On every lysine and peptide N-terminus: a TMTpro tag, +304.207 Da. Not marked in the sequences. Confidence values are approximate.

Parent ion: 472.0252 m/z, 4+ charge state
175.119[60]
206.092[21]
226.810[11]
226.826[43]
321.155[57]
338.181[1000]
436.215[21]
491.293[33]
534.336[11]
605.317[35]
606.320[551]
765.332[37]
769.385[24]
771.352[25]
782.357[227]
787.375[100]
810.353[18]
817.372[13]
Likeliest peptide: no peptide assigned

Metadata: The sample was digested using trypsin. Analysis was carried out on Orbitrap Fusion Lumos.